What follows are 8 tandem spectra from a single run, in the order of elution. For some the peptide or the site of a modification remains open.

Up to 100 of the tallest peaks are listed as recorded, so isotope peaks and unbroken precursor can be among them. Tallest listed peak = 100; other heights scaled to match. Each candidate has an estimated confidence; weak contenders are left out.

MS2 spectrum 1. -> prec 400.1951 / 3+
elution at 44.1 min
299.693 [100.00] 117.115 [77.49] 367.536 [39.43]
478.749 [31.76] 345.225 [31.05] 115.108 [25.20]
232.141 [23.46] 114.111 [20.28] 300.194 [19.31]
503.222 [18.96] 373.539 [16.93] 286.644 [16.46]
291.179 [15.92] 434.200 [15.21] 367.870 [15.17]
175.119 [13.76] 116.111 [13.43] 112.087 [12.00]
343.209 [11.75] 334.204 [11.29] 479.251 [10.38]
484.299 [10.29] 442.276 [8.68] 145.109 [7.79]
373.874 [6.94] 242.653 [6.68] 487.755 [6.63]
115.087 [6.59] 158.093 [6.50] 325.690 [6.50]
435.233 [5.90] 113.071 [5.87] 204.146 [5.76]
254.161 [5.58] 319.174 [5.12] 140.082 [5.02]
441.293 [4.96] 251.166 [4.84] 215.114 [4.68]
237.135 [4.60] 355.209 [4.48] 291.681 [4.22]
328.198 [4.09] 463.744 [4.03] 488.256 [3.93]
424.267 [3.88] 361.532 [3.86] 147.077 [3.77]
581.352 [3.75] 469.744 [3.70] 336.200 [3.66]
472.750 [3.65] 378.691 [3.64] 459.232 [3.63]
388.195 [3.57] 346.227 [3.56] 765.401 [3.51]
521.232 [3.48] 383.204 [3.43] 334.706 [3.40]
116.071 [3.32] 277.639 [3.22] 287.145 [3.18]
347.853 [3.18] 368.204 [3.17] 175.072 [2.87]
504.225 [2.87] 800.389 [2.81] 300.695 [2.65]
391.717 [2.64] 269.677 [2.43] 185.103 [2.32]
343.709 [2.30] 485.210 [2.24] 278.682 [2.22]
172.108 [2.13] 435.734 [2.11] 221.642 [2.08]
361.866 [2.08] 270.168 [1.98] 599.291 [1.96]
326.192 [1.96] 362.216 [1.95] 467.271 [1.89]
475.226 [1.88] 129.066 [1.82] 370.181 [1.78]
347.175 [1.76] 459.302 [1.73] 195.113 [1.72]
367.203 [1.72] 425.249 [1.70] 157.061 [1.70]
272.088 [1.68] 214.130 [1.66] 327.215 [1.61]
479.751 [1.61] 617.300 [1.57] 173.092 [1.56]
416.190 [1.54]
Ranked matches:
  [iTRAQ4plex]-SSDS[Phospho]PRLGR [99%]
Annotation: 112.087 [immonium R-17] | 114.111 [reporter] | 115.108 [reporter] | 116.111 [reporter] | 117.115 [reporter] | 145.109 [whole tag] | 158.093 [y1-17] | 175.119 [y1] | 204.146 [a1] | 214.130 [y2-18] | 215.114 [y2-17] | 232.141 [b1] | 242.653 [y4-17^2] | 251.166 [y4^2] | 254.161 [PR internal] | 291.179 [a2] | 299.693 [y5^2] | 300.194 [y5^2 M+1] | 300.695 [y5^2 M+2] | 319.174 [b2] | 327.215 [y3-18] | 328.198 [y3-17] | 334.204 [y6-98^2] | 334.706 [y6-98^2 M+1] | 345.225 [y3] | 346.227 [y3 M+1] | 367.536 [p-98^3] | 367.870 [p-98^3 M+1] | 368.204 [p-98^3 M+2] | 378.691 [b6-98^2] | 391.717 [y7-98^2] | 416.190 [b3-18] | 424.267 [PRLG internal] | 434.200 [b3] | 435.233 [b7-98^2] | 435.734 [b7-98^2 M+1] | 463.744 [b8-98^2] | 484.299 [y4-17] | 503.222 [b4-98] | 504.225 [b4-98 M+1] | 581.352 [y5-17]

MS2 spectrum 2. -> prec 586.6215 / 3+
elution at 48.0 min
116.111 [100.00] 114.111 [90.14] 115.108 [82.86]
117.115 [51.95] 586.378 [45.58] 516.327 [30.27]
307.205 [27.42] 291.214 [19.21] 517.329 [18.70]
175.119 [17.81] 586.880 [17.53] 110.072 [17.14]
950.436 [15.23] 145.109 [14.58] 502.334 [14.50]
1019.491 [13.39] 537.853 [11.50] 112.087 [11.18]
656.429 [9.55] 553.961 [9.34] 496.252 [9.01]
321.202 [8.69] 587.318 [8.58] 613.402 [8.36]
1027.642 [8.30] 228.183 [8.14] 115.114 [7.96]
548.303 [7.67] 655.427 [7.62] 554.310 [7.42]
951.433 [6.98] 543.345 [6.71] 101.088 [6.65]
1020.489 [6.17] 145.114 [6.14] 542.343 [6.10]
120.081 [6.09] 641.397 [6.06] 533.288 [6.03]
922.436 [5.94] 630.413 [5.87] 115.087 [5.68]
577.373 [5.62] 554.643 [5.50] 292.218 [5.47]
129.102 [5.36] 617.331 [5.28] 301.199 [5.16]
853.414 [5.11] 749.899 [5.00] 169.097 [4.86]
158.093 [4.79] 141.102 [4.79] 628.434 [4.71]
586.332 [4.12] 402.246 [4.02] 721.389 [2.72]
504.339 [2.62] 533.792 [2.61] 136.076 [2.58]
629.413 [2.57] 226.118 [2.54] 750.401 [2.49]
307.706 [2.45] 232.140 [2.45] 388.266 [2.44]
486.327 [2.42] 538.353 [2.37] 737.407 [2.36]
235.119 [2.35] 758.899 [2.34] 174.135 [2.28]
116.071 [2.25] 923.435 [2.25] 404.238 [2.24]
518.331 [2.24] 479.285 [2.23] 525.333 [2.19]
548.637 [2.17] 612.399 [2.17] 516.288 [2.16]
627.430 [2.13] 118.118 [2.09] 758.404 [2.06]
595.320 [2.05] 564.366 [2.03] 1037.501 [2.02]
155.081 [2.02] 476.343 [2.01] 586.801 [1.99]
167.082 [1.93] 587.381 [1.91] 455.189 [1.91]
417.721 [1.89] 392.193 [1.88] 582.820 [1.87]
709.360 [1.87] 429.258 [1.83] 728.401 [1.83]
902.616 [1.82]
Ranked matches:
  [iTRAQ4plex]-SK[iTRAQ4plex]HPS[Phospho]GSNVSFSR [98%]
Annotation: 110.072 [immonium H] | 112.087 [immonium R-17] | 114.111 [reporter] | 115.108 [reporter] | 115.114 [reporter] | 116.111 [reporter] | 117.115 [reporter] | 118.118 [reporter M+1] | 120.081 [immonium F] | 145.109 [whole tag] | 158.093 [y1-17] | 175.119 [y1] | 232.140 [b1] | 321.202 [b3^2] | 392.193 [y3-17] | 404.238 [b5-98^2] | 476.343 [a2] | 486.327 [b2-18] | 496.252 [y4] | 504.339 [b2] | 533.288 [b8-98^2] | 533.792 [b8-98^2 M+1] | 553.961 [p-98^3] | 582.820 [b9-98^2] | 595.320 [y5] | 613.402 [a3] | 641.397 [b3] | 709.360 [y6] | 853.414 [y8] | 922.436 [y9-98] | 923.435 [y9-98 M+1] | 1019.491 [y10-98] | 1020.489 [y10-98 M+1]

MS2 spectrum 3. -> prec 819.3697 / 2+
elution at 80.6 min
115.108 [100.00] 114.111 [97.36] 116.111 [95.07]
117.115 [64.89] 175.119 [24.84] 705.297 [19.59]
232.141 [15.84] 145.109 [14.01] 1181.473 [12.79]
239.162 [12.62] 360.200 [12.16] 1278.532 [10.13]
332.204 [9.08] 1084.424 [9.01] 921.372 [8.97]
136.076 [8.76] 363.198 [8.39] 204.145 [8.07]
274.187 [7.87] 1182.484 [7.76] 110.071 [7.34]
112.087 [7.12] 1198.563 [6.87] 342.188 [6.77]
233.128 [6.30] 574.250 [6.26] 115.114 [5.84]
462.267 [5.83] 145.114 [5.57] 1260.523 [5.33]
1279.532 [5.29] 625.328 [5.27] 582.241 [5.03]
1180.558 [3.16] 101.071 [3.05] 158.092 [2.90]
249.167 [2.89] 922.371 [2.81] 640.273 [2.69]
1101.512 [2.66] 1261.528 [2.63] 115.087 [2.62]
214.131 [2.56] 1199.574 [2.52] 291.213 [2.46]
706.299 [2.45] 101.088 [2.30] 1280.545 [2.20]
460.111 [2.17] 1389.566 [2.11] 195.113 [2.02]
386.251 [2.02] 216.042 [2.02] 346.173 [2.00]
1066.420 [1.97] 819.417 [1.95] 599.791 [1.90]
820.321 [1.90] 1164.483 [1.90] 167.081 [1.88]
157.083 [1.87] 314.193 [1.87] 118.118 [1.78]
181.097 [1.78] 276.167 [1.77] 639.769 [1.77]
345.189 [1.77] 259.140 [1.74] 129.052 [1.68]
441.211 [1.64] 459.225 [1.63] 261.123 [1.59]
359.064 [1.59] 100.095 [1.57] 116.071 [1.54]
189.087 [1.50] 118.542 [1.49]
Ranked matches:
  [iTRAQ4plex]-SQPPYTDY[Phospho]VSTR [75%]
  [iTRAQ4plex]-SQPPYT[Phospho]DYVSTR [15%]
  [iTRAQ4plex]-SQPPY[Phospho]TDYVSTR [10%]
Annotation (top candidate): 101.071 [immonium Q] | 112.087 [immonium R-17] | 114.111 [reporter] | 115.108 [reporter] | 115.114 [reporter] | 116.111 [reporter] | 117.115 [reporter] | 118.118 [reporter M+1] | 136.076 [immonium Y] | 145.109 [whole tag] | 158.092 [y1-17] | 175.119 [y1] | 189.087 [ST internal] | 195.113 [PP internal] | 204.145 [a1] | 216.042 [immonium Y(ph)] | 232.141 [b1] | 233.128 [PY-28 internal] | 259.140 [y2-17] | 261.123 [PY internal] | 276.167 [y2] | 332.204 [a2] | 342.188 [b2-18] | 345.189 [y3-18] | 346.173 [y3-17] | 359.064 [DY[Phospho] internal] | 360.200 [b2] | 363.198 [y3] | 459.225 [PPYT internal] | 460.111 [TDY[Phospho] internal] | 462.267 [y4] | 574.250 [PPYTD internal] | 582.241 [y9-18^2] | 639.769 [y10^2] | 640.273 [y10^2 M+1] | 705.297 [y5] | 706.299 [y5 M+1] | 921.372 [y7] | 922.371 [y7 M+1] | 1066.420 [y8-18] | 1084.424 [y8] | 1181.473 [y9] | 1182.484 [y9 M+1] | 1260.523 [y10-18] | 1261.528 [y10-18 M+1] | 1278.532 [y10] | 1279.532 [y10 M+1] | 1280.545 [y10 M+2] | 1389.566 [y11-17]

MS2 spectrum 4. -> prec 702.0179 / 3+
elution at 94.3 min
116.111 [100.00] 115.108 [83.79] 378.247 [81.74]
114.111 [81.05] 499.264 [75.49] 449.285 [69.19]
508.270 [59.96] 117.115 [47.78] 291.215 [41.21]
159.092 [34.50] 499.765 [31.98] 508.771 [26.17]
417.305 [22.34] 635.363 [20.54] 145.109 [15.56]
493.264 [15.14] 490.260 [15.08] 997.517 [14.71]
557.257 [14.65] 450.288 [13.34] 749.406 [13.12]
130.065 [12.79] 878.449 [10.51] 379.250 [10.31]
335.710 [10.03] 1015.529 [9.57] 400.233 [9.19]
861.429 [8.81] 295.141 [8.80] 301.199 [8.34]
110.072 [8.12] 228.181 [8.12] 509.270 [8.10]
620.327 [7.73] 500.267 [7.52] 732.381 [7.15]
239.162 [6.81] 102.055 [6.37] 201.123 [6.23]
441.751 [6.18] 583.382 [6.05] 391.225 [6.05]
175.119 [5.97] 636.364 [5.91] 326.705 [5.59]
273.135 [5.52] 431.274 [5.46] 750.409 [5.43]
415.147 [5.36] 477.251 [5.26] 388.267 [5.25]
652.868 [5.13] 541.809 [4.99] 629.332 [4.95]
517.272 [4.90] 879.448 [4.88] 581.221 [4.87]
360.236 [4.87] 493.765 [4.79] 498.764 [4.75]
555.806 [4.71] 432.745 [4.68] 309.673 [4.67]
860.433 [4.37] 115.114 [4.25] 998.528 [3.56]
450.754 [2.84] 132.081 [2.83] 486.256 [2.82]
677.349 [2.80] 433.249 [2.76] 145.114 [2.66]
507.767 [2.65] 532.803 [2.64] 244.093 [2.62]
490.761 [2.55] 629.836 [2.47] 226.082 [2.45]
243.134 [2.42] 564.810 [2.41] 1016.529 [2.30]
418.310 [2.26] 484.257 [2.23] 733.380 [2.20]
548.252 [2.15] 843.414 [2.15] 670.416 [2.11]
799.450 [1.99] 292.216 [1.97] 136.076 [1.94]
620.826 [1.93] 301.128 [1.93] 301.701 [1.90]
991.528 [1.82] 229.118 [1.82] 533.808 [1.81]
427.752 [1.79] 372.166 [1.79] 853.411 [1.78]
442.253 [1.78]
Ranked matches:
  [iTRAQ4plex]-K[iTRAQ4plex]PS[Phospho]SETDIENWASK[iTRAQ4plex] [50%]
  [iTRAQ4plex]-K[iTRAQ4plex]PSS[Phospho]ETDIENWASK[iTRAQ4plex] [45%]
Annotation (top candidate): 102.055 [immonium E] | 114.111 [reporter] | 115.108 [reporter] | 115.114 [reporter] | 116.111 [reporter] | 117.115 [reporter] | 145.109 [whole tag] | 159.092 [immonium W] | 201.123 [DI-28 internal] | 226.082 [EN-18 internal] | 229.118 [DI internal] | 243.134 [IE internal] | 244.093 [EN internal] | 273.135 [NW-28 internal] | 291.215 [y1] | 292.216 [y1 M+1] | 301.128 [NW internal] | 309.673 [y4-17^2] | 335.710 [b4-98^2] | 360.236 [y2-18] | 372.166 [NWA internal] | 378.247 [y2] | 379.250 [y2 M+1] | 400.233 [b5-98^2] | 417.305 [b1] | 418.310 [b1 M+1] | 431.274 [y3-18] | 449.285 [y3] | 450.288 [y3 M+1] | 450.754 [b6-98^2] | 508.270 [b7-98^2] | 508.771 [b7-98^2 M+1] | 509.270 [b7-98^2 M+2] | 548.252 [b7-18^2] | 557.257 [b7^2] | 564.810 [b8-98^2] | 583.382 [b3-98] | 629.332 [b9-98^2] | 629.836 [b9-98^2 M+1] | 635.363 [y4] | 636.364 [y4 M+1] | 670.416 [b4-98] | 732.381 [y5-17] | 733.380 [y5-17 M+1] | 749.406 [y5] | 750.409 [y5 M+1] | 799.450 [b5-98] | 860.433 [y6-18] | 861.429 [y6-17] | 878.449 [y6] | 879.448 [y6 M+1] | 991.528 [y7] | 1015.529 [b7-98] | 1016.529 [b7-98 M+1]

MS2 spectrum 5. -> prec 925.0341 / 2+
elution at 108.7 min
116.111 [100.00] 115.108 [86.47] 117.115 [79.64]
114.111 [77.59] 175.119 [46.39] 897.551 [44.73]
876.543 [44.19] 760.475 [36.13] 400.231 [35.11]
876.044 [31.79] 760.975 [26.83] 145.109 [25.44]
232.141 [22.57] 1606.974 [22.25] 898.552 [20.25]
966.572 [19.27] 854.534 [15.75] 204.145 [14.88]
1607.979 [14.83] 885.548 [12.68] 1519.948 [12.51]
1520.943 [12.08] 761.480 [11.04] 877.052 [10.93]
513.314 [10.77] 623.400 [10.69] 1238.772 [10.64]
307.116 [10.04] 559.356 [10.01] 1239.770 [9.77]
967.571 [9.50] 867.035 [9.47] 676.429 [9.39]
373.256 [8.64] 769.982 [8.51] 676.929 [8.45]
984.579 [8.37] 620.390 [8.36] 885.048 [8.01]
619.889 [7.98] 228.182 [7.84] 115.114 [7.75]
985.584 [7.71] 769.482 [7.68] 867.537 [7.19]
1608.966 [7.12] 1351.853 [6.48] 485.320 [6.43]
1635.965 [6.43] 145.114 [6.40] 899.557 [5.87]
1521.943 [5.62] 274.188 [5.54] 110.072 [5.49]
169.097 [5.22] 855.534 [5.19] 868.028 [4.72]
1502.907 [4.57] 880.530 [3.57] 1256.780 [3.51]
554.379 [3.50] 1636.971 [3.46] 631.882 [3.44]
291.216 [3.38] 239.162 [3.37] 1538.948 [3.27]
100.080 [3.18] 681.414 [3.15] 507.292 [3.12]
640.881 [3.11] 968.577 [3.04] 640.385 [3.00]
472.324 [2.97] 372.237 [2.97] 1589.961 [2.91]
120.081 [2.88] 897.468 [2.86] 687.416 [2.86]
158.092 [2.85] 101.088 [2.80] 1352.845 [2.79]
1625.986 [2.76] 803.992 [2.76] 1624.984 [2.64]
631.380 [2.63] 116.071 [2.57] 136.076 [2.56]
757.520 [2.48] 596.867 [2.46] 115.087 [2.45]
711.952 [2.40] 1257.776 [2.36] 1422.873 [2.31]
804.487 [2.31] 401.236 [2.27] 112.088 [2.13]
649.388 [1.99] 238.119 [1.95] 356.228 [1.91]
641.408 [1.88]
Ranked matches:
  [iTRAQ4plex]-SPALK[iTRAQ4plex]S[Phospho]PLQSVVVR [99%]
Annotation: 112.088 [immonium R-17] | 114.111 [reporter] | 115.108 [reporter] | 115.114 [reporter] | 116.111 [reporter] | 117.115 [reporter] | 145.109 [whole tag] | 158.092 [y1-17] | 169.097 [PA internal] | 175.119 [y1] | 204.145 [a1] | 232.141 [b1] | 274.188 [y2] | 356.228 [y3-17] | 372.237 [a3] | 373.256 [y3] | 400.231 [b3] | 401.236 [b3 M+1] | 472.324 [y4] | 485.320 [a4] | 513.314 [b4] | 554.379 [PALK[iTRAQ4plex] internal] | 559.356 [y5] | 596.867 [b9-98^2] | 619.889 [y10-98^2] | 620.390 [y10-98^2 M+1] | 640.385 [b10-98^2] | 640.881 [b10-98^2 M+1] | 676.429 [y11-98^2] | 676.929 [y11-98^2 M+1] | 687.416 [y6] | 711.952 [y12-98^2] | 760.475 [y13-98^2] | 760.975 [y13-98^2 M+1] | 761.480 [y13-98^2 M+2] | 854.534 [b6-98] | 855.534 [b6-98 M+1] | 876.044 [p-98^2] | 876.543 [p-98^2 M+1] | 877.052 [p-98^2 M+2] | 880.530 [y8-17] | 897.551 [y8] | 898.552 [y8 M+1] | 899.557 [y8 M+2] | 966.572 [y9-98] | 967.571 [y9-98 M+1] | 968.577 [y9-98 M+2] | 1238.772 [y10-98] | 1239.770 [y10-98 M+1] | 1351.853 [y11-98] | 1352.845 [y11-98 M+1] | 1519.948 [y13-98] | 1520.943 [y13-98 M+1] | 1521.943 [y13-98 M+2]

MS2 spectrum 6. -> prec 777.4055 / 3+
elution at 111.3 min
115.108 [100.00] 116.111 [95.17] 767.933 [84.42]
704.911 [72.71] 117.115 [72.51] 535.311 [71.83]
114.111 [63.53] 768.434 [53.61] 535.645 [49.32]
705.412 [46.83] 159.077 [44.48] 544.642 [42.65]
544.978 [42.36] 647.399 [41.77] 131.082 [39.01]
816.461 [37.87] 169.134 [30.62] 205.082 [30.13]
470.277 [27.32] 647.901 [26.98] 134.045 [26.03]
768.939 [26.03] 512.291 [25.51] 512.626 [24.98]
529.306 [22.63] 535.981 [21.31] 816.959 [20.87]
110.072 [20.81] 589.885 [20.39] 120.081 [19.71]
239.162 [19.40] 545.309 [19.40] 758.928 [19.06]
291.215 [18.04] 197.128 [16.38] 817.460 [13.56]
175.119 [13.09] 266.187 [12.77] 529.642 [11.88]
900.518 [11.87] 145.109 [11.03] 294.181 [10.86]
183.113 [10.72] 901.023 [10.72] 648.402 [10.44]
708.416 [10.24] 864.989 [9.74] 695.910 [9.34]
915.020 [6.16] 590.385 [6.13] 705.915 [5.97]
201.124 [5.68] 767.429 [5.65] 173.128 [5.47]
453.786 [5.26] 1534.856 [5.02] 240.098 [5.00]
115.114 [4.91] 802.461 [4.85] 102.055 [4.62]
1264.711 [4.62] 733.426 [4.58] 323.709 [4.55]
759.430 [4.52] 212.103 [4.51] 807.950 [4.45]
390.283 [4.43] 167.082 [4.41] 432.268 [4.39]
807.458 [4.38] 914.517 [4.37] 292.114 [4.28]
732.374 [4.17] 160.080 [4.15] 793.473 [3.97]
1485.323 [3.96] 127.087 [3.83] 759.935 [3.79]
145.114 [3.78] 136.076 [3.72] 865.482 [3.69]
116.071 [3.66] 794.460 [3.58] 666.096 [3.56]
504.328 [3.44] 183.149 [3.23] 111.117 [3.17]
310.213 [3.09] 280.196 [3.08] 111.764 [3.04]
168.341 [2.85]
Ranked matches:
  [iTRAQ4plex]-K[iTRAQ4plex]AASFLK[iTRAQ4plex]DDGS[Phospho]PPVLSAD [99%]
Annotation: 114.111 [reporter] | 115.108 [reporter] | 115.114 [reporter] | 116.111 [reporter] | 117.115 [reporter] | 120.081 [immonium F] | 134.045 [y1] | 145.109 [whole tag] | 205.082 [y2] | 280.196 [b3^2] | 292.114 [y3] | 294.181 [PPV internal] | 310.213 [PVL internal] | 323.709 [b4^2] | 453.786 [b6^2] | 589.885 [b7^2] | 590.385 [b7^2 M+1] | 647.399 [b8^2] | 647.901 [b8^2 M+1] | 648.402 [b8^2 M+2] | 695.910 [b9-18^2] | 704.911 [b9^2] | 705.412 [b9^2 M+1] | 705.915 [b9^2 M+2] | 733.426 [b10^2] | 767.933 [b11-98^2] | 768.434 [b11-98^2 M+1] | 768.939 [b11-98^2 M+2] | 816.461 [b12-98^2] | 816.959 [b12-98^2 M+1] | 817.460 [b12-98^2 M+2] | 864.989 [b13-98^2] | 914.517 [b14-98^2] | 915.020 [b14-98^2 M+1] | 1534.856 [b11-98]

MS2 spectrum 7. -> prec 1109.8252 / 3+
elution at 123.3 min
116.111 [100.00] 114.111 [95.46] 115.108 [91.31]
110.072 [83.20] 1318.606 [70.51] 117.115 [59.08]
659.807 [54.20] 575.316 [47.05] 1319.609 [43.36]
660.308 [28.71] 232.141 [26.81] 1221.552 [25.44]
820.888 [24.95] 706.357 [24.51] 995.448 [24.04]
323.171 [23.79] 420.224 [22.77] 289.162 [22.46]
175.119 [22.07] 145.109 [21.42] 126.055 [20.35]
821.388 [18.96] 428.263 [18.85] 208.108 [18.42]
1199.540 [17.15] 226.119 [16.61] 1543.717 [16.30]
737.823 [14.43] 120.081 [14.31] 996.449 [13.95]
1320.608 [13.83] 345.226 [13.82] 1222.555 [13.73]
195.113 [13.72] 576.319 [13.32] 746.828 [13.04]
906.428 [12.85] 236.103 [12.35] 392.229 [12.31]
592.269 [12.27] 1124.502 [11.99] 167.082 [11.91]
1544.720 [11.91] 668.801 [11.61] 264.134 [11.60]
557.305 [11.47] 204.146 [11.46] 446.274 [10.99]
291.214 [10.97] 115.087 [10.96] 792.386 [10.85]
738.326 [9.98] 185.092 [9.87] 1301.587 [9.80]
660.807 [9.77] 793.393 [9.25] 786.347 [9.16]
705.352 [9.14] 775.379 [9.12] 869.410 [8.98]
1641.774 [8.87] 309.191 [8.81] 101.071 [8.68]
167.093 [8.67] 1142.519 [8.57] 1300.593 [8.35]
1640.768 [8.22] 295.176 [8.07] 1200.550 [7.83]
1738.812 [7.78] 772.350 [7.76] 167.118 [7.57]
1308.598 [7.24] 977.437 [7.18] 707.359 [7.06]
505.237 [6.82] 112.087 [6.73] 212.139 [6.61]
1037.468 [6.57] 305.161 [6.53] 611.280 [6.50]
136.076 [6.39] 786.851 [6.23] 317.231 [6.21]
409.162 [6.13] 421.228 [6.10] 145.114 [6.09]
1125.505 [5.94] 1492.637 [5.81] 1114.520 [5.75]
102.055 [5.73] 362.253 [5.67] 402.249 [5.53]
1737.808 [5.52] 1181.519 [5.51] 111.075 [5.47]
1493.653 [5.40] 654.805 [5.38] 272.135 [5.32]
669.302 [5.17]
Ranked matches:
  [iTRAQ4plex]-SLTEMSSDFGHSS[Phospho]PPPQPPSMNSLSSENR [85%]
  [iTRAQ4plex]-SLTEMSSDFGHS[Phospho]SPPPQPPSMNSLSSENR [15%]
Annotation (top candidate): 101.071 [immonium Q] | 102.055 [immonium E] | 110.072 [immonium H] | 111.075 [immonium H M+1] | 112.087 [immonium R-17] | 114.111 [reporter] | 115.108 [reporter] | 116.111 [reporter] | 117.115 [reporter] | 120.081 [immonium F] | 145.109 [whole tag] | 167.082 [PS-18 internal] | 167.118 [PP-28 internal] | 175.119 [y1] | 185.092 [PS internal] | 195.113 [PP internal] | 204.146 [a1] | 226.119 [PQ internal] | 232.141 [b1] | 272.135 [y2-17] | 289.162 [y2] | 317.231 [a2] | 323.171 [PPQ internal] | 345.226 [b2] | 420.224 [PPPQ internal] | 421.228 [PPPQ internal M+1] | 428.263 [b3-18] | 446.274 [b3] | 505.237 [y4] | 557.305 [b4-18] | 575.316 [b4] | 576.319 [b4 M+1] | 592.269 [y5] | 611.280 [y11^2] | 659.807 [y12^2] | 660.308 [y12^2 M+1] | 660.807 [y12^2 M+2] | 668.801 [b11^2] | 669.302 [b11^2 M+1] | 705.352 [y6] | 706.357 [b5] | 707.359 [b5 M+1] | 746.828 [b13-98^2] | 775.379 [b6-18] | 792.386 [y7] | 793.393 [y7 M+1] | 820.888 [y15^2] | 821.388 [y15^2 M+1] | 869.410 [y16^2] | 906.428 [y8] | 977.437 [b8-18] | 995.448 [b8] | 996.449 [b8 M+1] | 1037.468 [y9] | 1114.520 [a9] | 1124.502 [y10] | 1125.505 [y10 M+1] | 1142.519 [b9] | 1181.519 [b10-18] | 1199.540 [b10] | 1200.550 [b10 M+1] | 1221.552 [y11] | 1222.555 [y11 M+1] | 1300.593 [y12-18] | 1301.587 [y12-17] | 1318.606 [y12] | 1319.609 [y12 M+1] | 1320.608 [y12 M+2] | 1492.637 [b13-98] | 1493.653 [b13-98 M+1] | 1543.717 [y14] | 1544.720 [y14 M+1] | 1640.768 [y15] | 1641.774 [y15 M+1] | 1737.808 [y16] | 1738.812 [y16 M+1]

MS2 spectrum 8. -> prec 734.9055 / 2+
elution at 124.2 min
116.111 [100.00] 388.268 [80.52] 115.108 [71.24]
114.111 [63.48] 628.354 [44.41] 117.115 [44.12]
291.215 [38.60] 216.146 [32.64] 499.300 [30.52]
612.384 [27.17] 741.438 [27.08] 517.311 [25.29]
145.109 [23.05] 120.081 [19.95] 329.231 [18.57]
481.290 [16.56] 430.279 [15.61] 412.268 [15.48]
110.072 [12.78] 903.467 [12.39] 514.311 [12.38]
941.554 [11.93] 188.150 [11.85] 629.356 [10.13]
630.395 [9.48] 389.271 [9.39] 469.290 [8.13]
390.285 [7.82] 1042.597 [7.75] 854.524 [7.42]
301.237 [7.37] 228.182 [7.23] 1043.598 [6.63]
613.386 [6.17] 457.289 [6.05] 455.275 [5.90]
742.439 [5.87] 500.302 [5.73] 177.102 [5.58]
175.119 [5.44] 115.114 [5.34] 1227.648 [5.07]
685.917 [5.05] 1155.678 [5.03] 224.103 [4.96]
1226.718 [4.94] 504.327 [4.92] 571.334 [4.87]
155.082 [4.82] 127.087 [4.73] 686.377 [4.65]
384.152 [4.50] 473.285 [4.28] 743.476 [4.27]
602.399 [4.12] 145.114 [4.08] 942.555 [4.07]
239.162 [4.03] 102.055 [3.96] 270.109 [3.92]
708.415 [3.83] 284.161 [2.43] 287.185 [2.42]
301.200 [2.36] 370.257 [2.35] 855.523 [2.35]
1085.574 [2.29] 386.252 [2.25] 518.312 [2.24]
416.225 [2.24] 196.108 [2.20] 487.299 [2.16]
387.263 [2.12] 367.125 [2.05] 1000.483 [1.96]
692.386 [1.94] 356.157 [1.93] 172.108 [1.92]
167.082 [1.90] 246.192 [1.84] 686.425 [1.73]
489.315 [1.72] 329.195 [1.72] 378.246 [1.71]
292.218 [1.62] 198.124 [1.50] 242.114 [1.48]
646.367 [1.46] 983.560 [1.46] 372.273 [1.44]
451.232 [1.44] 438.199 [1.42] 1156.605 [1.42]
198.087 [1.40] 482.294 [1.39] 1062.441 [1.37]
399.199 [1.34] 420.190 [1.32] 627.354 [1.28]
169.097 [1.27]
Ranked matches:
  [iTRAQ4plex]-AITSLLGGGS[Phospho]PK[iTRAQ4plex] [99%]
Annotation: 114.111 [reporter] | 115.108 [reporter] | 115.114 [reporter] | 116.111 [reporter] | 117.115 [reporter] | 145.109 [whole tag] | 188.150 [a1] | 216.146 [b1] | 291.215 [y1] | 292.218 [y1 M+1] | 301.237 [a2] | 329.231 [b2] | 370.257 [y2-18] | 388.268 [y2] | 389.271 [y2 M+1] | 412.268 [b3-18] | 430.279 [b3] | 457.289 [y3-98] | 489.315 [a4] | 499.300 [b4-18] | 500.302 [b4-18 M+1] | 514.311 [y4-98] | 517.311 [b4] | 518.312 [b4 M+1] | 571.334 [y5-98] | 602.399 [a5] | 612.384 [b5-18] | 613.386 [b5-18 M+1] | 628.354 [y6-98] | 629.356 [y6-98 M+1] | 630.395 [b5] | 685.917 [p-98^2] | 686.425 [p-98^2 M+1] | 741.438 [y7-98] | 742.439 [y7-98 M+1] | 743.476 [b6] | 854.524 [y8-98] | 855.523 [y8-98 M+1] | 941.554 [y9-98] | 942.555 [y9-98 M+1] | 983.560 [b10-98] | 1042.597 [y10-98] | 1043.598 [y10-98 M+1] | 1155.678 [y11-98]

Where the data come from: The sample was prepared from Mus musculus. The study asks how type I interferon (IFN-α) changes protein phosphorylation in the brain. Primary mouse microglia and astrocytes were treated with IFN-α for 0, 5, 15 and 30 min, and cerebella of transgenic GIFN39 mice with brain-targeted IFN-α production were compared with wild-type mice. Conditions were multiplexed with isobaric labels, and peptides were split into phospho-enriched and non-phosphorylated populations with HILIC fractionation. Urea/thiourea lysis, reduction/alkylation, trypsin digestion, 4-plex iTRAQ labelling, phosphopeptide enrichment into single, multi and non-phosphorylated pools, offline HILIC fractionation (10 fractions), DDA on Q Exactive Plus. The sample: material: primary astrocytes; extract: singly phosphorylated peptides; fraction: 2. For digestion, trypsin was used.